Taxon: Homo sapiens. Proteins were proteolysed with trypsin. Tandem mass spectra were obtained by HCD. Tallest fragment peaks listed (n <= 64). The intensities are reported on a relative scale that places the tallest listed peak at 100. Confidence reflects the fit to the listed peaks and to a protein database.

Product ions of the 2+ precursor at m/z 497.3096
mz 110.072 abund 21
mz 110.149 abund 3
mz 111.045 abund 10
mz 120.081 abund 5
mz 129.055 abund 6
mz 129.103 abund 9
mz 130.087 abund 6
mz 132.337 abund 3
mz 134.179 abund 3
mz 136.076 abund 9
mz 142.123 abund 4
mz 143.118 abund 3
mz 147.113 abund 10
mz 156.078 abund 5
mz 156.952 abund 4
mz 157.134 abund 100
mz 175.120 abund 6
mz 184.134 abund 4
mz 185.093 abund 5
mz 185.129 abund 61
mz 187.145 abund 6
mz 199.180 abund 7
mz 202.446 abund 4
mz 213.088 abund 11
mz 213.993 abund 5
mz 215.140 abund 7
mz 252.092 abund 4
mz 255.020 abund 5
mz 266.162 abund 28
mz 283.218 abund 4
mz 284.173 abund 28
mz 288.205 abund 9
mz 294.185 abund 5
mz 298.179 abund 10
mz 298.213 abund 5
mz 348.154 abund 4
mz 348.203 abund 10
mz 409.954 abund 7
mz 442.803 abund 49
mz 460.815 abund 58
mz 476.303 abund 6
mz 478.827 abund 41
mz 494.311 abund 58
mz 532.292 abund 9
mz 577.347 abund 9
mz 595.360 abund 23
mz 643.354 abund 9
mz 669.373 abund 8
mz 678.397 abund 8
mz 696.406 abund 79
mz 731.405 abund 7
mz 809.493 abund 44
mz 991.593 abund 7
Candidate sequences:
- ALITTPLHK: confident
PTMs: none | Formula: C46H80N12O12 | Calculated mass: 992.6019 Da | Precursor error: +2.8 ppm | Cleavages seen: 6 of 8 | Source protein: Myb-related protein A (MYBL1, P10243) | Residues: 518-526 | Taxon: Homo sapiens | Order taken from the database: A1-L2, P6-L7
Fragment assignments: {"110.072": "Imm-H", "129.103": "y(1)-H2O", "130.087": "y(1)-NH3", "147.113": "y(1)", "157.134": "a(2)", "185.129": "b(2)", "187.145": "int. IT-CO", "215.140": "int. IT", "266.162": "y(2)-H2O", "284.173": "y(2)", "298.213": "b(3)", "348.203": "int. PLH", "476.303": "y(4)-H2O", "494.311": "y(4)", "577.347": "y(5)-H2O", "595.360": "y(5)", "678.397": "y(6)-H2O", "696.406": "y(6)", "809.493": "y(7)"}